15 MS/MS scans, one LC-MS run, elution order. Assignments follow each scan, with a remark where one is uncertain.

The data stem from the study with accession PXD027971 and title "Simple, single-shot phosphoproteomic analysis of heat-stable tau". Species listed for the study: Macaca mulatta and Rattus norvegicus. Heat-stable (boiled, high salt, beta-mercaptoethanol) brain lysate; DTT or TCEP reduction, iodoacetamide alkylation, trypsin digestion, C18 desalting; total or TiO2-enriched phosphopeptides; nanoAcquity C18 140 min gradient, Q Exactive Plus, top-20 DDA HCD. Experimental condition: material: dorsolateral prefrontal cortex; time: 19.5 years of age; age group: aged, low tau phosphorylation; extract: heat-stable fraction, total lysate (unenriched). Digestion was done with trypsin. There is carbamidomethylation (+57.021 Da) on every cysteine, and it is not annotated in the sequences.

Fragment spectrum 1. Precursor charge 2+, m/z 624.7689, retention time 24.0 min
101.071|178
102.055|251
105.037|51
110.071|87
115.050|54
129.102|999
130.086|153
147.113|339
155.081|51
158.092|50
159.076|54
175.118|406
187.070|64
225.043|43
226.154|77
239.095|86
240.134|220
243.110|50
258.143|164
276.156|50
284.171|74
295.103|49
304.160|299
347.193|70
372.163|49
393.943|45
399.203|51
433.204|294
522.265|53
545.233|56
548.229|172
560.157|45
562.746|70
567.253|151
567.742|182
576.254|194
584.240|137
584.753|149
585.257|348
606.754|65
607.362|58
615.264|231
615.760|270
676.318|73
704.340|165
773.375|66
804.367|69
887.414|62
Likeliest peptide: no reliable match

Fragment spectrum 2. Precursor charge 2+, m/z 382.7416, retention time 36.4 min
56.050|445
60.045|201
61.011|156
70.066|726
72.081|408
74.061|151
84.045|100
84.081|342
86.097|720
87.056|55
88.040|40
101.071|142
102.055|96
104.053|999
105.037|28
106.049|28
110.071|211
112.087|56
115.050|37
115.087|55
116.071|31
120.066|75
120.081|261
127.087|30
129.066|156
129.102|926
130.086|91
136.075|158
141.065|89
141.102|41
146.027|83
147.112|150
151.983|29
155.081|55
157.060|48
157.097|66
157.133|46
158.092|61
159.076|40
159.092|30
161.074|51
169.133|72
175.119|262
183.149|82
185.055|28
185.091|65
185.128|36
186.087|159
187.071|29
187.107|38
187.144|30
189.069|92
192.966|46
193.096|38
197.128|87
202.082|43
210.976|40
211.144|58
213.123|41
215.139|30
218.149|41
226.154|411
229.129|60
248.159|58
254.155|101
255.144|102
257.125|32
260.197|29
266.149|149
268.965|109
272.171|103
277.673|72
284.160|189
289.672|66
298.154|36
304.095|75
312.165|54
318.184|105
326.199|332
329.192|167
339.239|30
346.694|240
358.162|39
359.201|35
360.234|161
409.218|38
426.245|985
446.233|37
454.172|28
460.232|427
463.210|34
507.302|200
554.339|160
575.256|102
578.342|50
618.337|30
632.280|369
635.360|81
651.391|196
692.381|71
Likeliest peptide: IPKPGPR, 0.95
Peak labels: immonium P at 70.07; immonium K-NH3 at 84.08; immonium L/I at 86.10; immonium R-NH3 at 112.09; y1-NH3 at 158.09; y1 at 175.12; a2 at 183.15; b2 at 211.14; y2-NH3 at 255.14; y2 at 272.17; y5^2 at 277.67; y3-NH3 at 312.17; y6^2 at 326.20; y3 at 329.19; b3 at 339.24; y4-NH3 at 409.22; y4 at 426.25; y5 at 554.34; y6 at 651.39
Apparently also in the isolation window: MGDMGPR (2+), giving b2 at 189.07; b3 at 304.10; y4 at 460.23; y5 at 575.26; y6 at 632.28

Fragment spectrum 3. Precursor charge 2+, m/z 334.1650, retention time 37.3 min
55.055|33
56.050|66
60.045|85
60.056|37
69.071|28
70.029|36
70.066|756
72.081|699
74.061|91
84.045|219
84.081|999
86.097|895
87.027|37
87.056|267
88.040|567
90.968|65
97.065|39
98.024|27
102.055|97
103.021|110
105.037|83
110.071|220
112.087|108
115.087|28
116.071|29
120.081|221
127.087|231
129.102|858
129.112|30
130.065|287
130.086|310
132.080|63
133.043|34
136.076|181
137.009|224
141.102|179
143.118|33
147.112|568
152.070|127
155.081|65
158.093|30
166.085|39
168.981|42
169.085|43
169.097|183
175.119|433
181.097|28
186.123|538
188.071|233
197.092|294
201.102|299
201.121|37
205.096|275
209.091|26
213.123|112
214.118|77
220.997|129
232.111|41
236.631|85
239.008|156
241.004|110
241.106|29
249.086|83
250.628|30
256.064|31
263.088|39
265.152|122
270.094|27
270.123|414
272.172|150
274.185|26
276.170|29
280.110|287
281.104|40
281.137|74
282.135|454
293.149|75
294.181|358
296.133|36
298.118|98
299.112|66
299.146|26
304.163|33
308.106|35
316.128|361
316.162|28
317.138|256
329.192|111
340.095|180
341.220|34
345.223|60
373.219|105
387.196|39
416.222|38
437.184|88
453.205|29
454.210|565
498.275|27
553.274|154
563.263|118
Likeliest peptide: no reliable match

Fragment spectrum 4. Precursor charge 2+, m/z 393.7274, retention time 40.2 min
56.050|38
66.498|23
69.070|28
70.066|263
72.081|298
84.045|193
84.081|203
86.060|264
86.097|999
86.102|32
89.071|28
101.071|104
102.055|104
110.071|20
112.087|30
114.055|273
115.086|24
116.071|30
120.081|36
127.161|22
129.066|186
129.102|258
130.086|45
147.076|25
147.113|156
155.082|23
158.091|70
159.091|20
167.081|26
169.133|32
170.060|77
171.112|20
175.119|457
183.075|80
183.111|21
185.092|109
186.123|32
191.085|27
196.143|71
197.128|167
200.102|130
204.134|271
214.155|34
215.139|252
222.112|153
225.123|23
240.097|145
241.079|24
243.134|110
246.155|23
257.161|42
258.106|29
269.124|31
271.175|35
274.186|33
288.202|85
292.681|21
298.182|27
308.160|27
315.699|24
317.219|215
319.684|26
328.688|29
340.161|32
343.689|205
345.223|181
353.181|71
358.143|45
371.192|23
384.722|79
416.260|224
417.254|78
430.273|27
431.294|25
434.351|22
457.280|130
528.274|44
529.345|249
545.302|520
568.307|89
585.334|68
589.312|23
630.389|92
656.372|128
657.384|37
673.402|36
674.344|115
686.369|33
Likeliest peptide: EQLAAVR, 0.70
Peak labels: immonium V at 72.08; immonium E-H2O at 84.05; immonium L/I at 86.10; immonium Q at 101.07; a1 at 102.06; immonium R-NH3 at 112.09; y1-NH3 at 158.09; y1 at 175.12; b2-H2O at 240.10; b2-NH3 at 241.08; y2-NH3 at 257.16; b2 at 258.11; y2 at 274.19; y3 at 345.22; b3-H2O at 353.18; b3 at 371.19; prec-H2O^2 at 384.72; y4 at 416.26; y5 at 529.35

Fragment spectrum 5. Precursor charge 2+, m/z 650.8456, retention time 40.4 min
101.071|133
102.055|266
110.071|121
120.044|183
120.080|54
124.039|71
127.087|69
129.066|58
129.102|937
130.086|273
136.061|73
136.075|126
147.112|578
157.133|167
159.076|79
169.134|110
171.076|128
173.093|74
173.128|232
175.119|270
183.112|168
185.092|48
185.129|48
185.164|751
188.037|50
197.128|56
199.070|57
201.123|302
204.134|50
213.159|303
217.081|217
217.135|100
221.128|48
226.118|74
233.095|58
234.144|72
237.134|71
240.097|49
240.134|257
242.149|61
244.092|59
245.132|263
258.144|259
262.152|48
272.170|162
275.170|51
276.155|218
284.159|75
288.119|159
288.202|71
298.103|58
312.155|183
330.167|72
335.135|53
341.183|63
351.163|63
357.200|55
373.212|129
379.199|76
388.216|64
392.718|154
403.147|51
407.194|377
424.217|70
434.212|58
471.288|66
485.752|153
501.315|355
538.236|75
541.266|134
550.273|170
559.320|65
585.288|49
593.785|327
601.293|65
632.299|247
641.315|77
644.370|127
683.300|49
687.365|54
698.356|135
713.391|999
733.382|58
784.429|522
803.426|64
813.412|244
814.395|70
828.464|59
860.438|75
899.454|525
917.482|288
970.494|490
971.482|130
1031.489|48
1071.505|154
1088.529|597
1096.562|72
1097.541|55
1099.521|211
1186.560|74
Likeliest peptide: IVGNGSEQQLQK, 0.90
Peak labels: immonium Q at 101.07; immonium E at 102.06; y1-H2O at 129.10; y1-NH3 at 130.09; y1 at 147.11; a2 at 185.16; b2 at 213.16; y2-NH3 at 258.14; y2 at 275.17; b5-NH3 at 424.22; y5 at 644.37; y7 at 860.44; y8-H2O at 899.45; y10-NH3 at 1071.51; y10 at 1088.53

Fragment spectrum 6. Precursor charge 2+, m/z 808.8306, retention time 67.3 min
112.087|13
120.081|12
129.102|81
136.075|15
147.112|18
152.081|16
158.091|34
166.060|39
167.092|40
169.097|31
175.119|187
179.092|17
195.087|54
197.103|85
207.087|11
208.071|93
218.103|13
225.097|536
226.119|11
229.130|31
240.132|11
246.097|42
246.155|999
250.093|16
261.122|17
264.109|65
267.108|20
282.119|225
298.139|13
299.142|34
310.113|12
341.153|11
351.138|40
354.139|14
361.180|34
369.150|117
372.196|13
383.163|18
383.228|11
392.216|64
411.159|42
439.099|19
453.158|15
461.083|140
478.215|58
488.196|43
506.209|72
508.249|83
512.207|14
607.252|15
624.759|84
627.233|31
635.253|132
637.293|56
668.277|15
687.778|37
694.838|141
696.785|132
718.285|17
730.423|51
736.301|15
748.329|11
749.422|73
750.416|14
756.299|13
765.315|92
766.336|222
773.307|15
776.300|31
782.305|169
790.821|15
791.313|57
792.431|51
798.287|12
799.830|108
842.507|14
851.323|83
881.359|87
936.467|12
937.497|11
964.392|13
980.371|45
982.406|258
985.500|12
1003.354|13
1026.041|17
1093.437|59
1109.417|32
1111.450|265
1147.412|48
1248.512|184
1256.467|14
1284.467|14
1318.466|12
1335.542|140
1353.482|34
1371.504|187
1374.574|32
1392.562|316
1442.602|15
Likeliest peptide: not identified

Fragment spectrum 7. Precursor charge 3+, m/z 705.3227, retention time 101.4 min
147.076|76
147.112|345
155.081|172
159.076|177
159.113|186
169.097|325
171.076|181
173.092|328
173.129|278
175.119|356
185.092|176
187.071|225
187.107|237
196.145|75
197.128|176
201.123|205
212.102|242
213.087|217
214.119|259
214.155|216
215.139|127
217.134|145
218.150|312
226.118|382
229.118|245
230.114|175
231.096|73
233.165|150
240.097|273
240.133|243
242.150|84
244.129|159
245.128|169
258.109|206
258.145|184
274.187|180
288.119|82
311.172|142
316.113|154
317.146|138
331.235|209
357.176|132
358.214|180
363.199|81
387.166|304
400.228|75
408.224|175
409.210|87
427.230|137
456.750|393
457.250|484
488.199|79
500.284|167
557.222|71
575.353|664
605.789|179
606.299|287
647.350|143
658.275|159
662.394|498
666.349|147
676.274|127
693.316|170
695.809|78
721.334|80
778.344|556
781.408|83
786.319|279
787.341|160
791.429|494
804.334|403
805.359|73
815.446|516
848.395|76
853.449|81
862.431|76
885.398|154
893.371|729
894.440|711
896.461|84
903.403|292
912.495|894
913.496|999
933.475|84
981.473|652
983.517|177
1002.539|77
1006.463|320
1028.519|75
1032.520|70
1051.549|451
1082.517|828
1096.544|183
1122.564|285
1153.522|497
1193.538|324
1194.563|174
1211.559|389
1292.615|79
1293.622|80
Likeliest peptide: no reliable match

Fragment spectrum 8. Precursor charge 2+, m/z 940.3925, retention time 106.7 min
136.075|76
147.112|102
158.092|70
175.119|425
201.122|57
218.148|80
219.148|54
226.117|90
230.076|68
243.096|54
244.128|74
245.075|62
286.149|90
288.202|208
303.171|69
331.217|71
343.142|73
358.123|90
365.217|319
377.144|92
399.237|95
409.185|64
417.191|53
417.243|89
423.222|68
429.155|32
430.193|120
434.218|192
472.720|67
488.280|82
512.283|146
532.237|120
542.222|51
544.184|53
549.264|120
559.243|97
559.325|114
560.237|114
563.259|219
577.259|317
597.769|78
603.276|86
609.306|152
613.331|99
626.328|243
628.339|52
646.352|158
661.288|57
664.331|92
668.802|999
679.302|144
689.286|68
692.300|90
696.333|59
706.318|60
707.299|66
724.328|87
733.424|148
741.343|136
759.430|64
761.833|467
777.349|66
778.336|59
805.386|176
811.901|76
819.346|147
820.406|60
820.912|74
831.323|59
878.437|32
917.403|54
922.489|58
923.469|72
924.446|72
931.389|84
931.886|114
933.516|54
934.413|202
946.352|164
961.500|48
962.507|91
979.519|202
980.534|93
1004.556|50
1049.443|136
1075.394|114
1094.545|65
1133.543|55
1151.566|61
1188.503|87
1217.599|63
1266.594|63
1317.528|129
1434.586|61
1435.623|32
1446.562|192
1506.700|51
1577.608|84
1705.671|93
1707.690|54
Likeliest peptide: not identified

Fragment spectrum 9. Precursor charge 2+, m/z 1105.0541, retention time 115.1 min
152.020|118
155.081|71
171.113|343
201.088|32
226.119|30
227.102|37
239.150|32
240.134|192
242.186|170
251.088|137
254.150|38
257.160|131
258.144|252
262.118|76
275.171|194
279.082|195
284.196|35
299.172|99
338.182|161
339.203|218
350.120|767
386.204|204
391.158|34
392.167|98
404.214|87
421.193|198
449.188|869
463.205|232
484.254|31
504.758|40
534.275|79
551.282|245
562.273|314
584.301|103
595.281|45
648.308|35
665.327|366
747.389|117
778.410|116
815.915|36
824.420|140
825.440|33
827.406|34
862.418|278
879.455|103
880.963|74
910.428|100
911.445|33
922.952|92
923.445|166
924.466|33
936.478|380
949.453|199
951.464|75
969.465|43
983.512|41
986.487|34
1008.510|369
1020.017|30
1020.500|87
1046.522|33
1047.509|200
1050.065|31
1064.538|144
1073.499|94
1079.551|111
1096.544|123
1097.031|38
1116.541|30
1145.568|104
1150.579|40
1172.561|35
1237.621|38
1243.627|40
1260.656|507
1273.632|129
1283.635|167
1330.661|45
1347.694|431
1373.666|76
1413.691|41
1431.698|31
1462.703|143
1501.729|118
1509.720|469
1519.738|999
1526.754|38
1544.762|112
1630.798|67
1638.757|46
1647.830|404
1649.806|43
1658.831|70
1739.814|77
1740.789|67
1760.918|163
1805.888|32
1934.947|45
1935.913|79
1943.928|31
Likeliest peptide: unassigned

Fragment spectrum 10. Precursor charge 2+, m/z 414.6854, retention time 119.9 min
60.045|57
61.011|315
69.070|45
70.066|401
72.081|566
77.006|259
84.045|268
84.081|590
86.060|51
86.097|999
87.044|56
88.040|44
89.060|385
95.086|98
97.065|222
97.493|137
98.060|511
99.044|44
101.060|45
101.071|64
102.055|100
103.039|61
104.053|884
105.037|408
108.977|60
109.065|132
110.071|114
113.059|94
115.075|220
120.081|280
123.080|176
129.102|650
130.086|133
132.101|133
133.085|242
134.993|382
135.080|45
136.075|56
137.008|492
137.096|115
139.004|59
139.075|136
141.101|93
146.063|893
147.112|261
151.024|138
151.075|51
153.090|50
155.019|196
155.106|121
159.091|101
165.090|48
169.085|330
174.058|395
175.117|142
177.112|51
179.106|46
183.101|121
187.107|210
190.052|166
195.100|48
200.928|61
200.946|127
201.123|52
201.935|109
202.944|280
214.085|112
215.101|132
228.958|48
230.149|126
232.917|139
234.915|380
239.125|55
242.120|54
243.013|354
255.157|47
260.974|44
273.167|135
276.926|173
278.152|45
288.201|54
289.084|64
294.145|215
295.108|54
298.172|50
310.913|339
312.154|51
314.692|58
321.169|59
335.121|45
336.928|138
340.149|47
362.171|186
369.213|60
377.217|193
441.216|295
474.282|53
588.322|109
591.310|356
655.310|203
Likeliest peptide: no confident match

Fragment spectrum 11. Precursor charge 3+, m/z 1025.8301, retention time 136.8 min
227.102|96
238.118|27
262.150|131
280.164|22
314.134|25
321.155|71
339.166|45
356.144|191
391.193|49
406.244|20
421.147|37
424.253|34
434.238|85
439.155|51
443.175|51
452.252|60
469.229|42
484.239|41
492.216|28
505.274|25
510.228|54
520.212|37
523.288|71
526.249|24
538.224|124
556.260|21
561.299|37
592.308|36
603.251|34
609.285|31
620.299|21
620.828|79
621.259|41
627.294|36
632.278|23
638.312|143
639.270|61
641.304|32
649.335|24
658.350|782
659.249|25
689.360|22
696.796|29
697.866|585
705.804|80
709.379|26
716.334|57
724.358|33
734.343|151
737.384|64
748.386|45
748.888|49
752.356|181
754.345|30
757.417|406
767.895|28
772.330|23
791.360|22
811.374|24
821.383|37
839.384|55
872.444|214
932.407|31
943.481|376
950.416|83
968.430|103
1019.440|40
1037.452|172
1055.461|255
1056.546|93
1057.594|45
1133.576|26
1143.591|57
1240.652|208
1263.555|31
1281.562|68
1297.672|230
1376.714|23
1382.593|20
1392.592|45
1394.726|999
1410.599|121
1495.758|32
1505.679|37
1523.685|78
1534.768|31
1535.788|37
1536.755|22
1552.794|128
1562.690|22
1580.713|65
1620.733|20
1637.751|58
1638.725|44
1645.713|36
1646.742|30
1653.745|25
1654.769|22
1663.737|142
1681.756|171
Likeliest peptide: unknown

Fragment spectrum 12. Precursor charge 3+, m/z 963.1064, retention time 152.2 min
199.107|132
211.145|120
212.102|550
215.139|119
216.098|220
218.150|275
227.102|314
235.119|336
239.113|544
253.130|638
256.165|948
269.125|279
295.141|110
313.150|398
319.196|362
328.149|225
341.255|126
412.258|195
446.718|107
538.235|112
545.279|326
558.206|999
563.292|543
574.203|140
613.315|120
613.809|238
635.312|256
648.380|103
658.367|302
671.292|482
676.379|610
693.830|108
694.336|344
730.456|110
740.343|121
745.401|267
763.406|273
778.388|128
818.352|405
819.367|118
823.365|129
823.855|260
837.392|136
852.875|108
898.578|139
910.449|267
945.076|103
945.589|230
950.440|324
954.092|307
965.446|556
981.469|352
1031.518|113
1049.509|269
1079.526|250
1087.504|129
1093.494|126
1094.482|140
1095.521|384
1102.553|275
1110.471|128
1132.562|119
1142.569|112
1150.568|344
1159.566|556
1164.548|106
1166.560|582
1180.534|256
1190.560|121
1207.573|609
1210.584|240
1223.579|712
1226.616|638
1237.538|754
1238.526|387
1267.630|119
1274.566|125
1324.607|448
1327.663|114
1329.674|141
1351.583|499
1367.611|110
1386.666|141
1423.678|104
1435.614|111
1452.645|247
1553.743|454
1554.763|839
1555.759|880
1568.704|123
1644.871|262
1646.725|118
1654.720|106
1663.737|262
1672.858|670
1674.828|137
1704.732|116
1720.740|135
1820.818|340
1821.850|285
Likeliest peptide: none found

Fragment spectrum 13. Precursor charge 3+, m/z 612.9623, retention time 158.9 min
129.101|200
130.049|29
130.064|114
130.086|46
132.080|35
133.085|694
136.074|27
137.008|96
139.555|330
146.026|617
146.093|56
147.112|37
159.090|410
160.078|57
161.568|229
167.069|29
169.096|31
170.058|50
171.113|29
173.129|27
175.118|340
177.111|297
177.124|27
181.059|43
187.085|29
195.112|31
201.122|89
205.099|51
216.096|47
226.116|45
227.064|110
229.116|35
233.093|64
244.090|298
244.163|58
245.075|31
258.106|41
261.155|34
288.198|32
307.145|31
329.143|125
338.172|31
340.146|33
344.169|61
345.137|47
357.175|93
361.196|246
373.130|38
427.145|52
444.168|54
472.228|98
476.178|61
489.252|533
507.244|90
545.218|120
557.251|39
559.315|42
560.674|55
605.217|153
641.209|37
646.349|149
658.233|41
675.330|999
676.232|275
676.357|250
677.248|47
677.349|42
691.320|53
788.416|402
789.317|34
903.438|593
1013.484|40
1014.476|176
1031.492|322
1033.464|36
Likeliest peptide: unknown

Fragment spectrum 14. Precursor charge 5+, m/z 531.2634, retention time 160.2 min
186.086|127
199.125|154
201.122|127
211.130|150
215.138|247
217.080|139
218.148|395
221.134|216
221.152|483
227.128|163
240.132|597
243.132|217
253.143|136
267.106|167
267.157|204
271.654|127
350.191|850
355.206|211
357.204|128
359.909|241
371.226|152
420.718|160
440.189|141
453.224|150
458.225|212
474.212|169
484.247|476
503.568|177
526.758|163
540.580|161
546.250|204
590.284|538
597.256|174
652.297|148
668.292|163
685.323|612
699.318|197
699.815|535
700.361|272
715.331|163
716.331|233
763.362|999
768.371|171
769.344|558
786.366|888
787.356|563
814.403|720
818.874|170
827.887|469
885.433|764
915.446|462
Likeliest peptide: unassigned

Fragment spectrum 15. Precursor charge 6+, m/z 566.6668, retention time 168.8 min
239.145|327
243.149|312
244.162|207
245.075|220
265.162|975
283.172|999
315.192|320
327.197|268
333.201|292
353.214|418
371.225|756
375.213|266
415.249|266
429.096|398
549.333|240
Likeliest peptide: unknown